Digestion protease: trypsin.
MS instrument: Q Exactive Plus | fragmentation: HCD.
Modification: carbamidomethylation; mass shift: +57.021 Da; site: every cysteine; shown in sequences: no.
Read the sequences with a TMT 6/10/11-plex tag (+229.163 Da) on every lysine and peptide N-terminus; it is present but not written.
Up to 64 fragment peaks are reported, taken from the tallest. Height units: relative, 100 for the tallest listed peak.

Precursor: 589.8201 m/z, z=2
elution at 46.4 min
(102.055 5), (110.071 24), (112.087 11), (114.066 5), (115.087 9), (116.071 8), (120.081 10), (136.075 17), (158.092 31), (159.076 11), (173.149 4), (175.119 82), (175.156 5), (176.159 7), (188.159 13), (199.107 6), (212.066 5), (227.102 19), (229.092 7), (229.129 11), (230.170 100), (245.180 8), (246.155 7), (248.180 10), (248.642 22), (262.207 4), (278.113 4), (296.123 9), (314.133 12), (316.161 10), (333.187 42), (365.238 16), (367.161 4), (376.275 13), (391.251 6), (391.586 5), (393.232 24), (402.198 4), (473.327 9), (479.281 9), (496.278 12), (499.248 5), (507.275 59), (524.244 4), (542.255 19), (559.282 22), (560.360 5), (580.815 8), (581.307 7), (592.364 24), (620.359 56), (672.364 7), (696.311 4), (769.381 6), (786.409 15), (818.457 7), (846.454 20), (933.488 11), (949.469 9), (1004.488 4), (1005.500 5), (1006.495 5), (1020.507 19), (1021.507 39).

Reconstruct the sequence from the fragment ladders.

The 2+ precursor ion, m/z 589.8201, has neutral mass 1177.626 Da.

y ladder (C-terminus first), start = water + proton (19.018):
y1 175.119: +156.101 = R
y2 246.155: +71.036 = A
y3 333.187: +87.032 = S
y5 559.282: +226.095 = possibly E + P (order not shown)
y6 672.364: +113.082 = L/I
y7 786.409: +114.045 = N
Last y ion to MH+: 392.22 = Y with the terminal +229.16

The b ions, taken from the N-terminus, build up from a proton (1.007):
b1 393.232: +392.225 = Y with the terminal +229.16
b2 507.275: +114.043 = N
b3 620.359: +113.084 = L/I
b5 846.454: +226.095 = possibly E + P (order not shown)
b6 933.488: +87.034 = S
The gap from the last b ion to the whole peptide (MH+, less water) is 227.13, which corresponds to possibly A + R, or L/I + N, or Q + V (order not shown)

These steps get as far as YNL<gap 226.095>SAR, leaving the gaps open. L stands for leucine or isoleucine, which have the same mass.

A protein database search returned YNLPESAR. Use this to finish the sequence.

The gap of 226.095 is PE, calculated 226.095.
The whole peptide comes to 1177.629 Da, against 1177.626 measured.

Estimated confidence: confident
Fragment matches: imm E = 102.055, imm R-NH3 = 112.087, imm Y = 136.075, y1-NH3 = 158.092, int. SA = 159.076, y1 = 175.119, int. PE-CO = 199.107, int. PE = 227.102, y2-NH3 = 229.129, tag ion = 230.170, y2 = 246.155, int. PES-H2O = 296.123, int. PES = 314.133, y3-NH3 = 316.161, y3 = 333.187, a1 = 365.238, b1 = 393.232, a2 = 479.281, b2 = 507.275, y5-NH3 = 542.255, y5 = 559.282, parent-H2O²⁺ = 580.815, parent-NH3²⁺ = 581.307, a3 = 592.364, b3 = 620.359, y6 = 672.364, y7-NH3 = 769.381, y7 = 786.409, a5 = 818.457, b5 = 846.454, b6 = 933.488